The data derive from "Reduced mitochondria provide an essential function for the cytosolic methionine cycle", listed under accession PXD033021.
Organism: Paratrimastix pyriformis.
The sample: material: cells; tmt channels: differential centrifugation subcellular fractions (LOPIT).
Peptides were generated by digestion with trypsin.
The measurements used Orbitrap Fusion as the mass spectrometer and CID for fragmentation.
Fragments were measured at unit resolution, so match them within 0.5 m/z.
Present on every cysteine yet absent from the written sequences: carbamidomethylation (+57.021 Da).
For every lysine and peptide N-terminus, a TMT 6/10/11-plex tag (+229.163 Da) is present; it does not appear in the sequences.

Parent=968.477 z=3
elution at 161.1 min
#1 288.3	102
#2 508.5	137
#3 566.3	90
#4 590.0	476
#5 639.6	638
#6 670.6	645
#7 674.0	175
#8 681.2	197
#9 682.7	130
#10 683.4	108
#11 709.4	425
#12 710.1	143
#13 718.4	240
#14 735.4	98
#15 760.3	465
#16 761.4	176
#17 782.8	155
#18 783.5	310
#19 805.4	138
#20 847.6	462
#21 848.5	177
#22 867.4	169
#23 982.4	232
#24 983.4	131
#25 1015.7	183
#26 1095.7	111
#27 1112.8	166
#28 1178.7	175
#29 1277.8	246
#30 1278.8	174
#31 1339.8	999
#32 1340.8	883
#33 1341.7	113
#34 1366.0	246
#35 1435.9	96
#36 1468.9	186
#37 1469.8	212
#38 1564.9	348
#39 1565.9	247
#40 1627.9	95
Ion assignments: y2 288.3, y4 566.3, y5 681.2, y6 867.4, y7 982.4, y8 1095.7, y10 1339.8, y10^2+ 670.6, y11 1468.9, b5 760.3, b6 847.6, b8 1015.7, b8^2+ 508.5, b9 1178.7, b9^2+ 590.0, b10 1277.8, b10^2+ 639.6, b12 1435.9, b12^2+ 718.4, b13 1564.9, b13^2+ 782.8, b11-H2O^2+ 674.0, b12-H2O^2+ 709.4, b5 isotope 761.4, b6 isotope 848.5, y7 isotope 983.4, b10 isotope 1278.8, y10 isotope 1340.8, y11 isotope 1469.8, b13 isotope 1565.9
Candidate sequences: {"SVCALSPAYVSAEPFIDWDYDIR": 0.99}
Chemical formula: C130[13C]4H196N29[15N]O40S
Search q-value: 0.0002
From protein: Synapsin IIb (PAPYR_168, A0ABQ8UXV6)
Protein's organism: Paratrimastix pyriformis
Observed mass: 2902.409 Da